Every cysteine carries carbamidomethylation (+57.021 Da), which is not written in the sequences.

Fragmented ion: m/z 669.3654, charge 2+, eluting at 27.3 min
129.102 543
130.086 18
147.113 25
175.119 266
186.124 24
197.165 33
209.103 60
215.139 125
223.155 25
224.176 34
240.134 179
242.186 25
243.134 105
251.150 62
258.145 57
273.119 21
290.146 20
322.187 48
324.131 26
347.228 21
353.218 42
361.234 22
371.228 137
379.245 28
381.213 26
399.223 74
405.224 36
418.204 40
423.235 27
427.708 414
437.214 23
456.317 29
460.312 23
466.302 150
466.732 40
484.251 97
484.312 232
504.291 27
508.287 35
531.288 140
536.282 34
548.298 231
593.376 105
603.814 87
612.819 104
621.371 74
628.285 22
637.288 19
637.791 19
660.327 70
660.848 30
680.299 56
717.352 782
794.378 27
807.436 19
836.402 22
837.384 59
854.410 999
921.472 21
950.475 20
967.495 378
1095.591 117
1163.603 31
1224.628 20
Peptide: IEKLHGELQDR
Confidence: near certain, 99%
Competing matches: none
Molecular formula: C57H96N18O19 | Error: +4.7 ppm | Protein's organism: Homo sapiens | Observed mass: 1336.716 Da | Residues whose order the peaks leave open: none
Fragment ions: y1 = 175.119, a2 = 215.139, internal LH-CO = 223.155, internal EK-H2O = 240.134, internal KL = 242.186, b2 = 243.134, internal LH = 251.150, internal EK = 258.145, y2-NH3 = 273.119, y2 = 290.146, internal HGE = 324.131, b3-H2O = 353.218, b3 = 371.228, internal KLH = 379.245, y3 = 418.204, y7++ = 427.708, internal LHGE = 437.214, a4 = 456.317, b4-H2O = 466.302, y8++ = 484.251, b4 = 484.312, internal EKLH = 508.287, y4 = 531.288, y9++ = 548.298, a5 = 593.376, y10-H2O++ = 603.814, y10++ = 612.819, b5 = 621.371, y5 = 660.327, prec-NH3++ = 660.848, y6 = 717.352, b7 = 807.436, y7-H2O = 836.402, y7-NH3 = 837.384, y7 = 854.410, y8-NH3 = 950.475, y8 = 967.495, y9 = 1095.591, b10 = 1163.603, y10 = 1224.628

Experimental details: Material from Homo sapiens was analysed. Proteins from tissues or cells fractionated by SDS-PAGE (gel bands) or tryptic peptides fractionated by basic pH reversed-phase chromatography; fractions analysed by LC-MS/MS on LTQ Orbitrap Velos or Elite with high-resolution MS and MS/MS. Recorded for this sample: clinical group: histologically normal; time: fetal; material: liver; extract: basic reversed-phase peptide fractionation; method: basic reversed-phase fractionation, LTQ Orbitrap Elite; fraction: 34. Frag. method: HCD.